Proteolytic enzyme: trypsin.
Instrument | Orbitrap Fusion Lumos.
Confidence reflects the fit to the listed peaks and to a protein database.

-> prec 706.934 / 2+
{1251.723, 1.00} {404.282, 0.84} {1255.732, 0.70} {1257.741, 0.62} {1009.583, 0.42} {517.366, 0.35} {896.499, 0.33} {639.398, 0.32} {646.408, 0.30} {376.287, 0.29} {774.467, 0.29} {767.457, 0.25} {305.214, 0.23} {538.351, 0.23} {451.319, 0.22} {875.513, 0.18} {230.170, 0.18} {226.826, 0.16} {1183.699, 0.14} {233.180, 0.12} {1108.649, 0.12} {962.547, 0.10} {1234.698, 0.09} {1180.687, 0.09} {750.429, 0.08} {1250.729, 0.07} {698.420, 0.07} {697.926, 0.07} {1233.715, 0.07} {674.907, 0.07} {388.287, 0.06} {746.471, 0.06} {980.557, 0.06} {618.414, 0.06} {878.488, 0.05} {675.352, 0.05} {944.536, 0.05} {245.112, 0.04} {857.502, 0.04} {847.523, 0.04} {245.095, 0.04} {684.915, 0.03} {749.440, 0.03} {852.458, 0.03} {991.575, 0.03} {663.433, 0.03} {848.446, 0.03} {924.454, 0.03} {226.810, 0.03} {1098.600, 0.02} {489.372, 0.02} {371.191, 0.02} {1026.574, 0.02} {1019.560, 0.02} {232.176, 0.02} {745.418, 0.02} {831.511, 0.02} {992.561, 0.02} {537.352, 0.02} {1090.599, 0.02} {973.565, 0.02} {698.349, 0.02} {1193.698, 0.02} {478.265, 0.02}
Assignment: (tmtpro)-VIEQTSK(tmtpro)
Reliability: near certain, 99%
Chemical formula: C50[13C]14H111N11[15N]4O19 | Monoisotopic mass: 1411.8532 Da | Explained intensity: 55% | Bond coverage: 6 of 6 | Peptide ends: one end was not made by the enzyme | Order not fixed by the main ion series: none
Marked peaks:
451.319,y1
538.351,y2
639.398,y3
767.457,y4
896.499,y5
1009.583,y6
404.282,b1
517.366,b2
646.408,b3
774.467,b4
875.513,b5
962.547,b6
749.440,y4-H2O
750.429,y4-NH3
878.488,y5-H2O
991.575,y6-H2O
992.561,y6-NH3
857.502,b5-H2O
944.536,b6-H2O
376.287,a1
489.372,a2
618.414,a3
746.471,a4
847.523,a5
697.926,parent-H2O 2+
698.420,parent-NH3 2+
371.191,int IEQ
305.214,whole tag